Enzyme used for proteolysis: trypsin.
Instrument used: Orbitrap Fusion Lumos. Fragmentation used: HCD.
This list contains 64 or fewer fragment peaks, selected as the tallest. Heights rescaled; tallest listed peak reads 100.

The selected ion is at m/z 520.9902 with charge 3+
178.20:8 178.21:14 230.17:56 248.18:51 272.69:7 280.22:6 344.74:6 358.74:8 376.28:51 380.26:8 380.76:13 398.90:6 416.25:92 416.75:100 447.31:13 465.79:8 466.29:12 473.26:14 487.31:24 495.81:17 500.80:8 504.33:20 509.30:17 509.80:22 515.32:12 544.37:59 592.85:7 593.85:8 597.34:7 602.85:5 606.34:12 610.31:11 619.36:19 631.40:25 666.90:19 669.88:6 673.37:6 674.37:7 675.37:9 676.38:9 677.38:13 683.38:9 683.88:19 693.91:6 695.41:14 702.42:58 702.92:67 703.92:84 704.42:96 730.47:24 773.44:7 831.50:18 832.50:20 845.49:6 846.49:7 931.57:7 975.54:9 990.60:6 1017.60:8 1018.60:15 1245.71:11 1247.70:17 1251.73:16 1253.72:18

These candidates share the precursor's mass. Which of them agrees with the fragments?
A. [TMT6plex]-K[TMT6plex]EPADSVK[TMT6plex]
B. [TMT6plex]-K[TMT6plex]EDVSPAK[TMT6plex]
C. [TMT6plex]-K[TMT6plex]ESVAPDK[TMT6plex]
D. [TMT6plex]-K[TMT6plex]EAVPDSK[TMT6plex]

B
Matching the b and y ions to the spectrum gives 3 for A, 13 for B, 4 for C and 3 for D.

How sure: almost certain, 99%
Explained peaks: 416.25: b3(2+) | 544.37: y3 | 230.17: whole tag | 376.28: y1 | 631.40: y4 | 730.47: y5 | 831.50: b3 | 509.30: b5(2+) | 447.31: y2 | 358.74: b2(2+) | 1017.60: b5 | 465.79: b4(2+) | 272.69: y3(2+) | 845.49: y6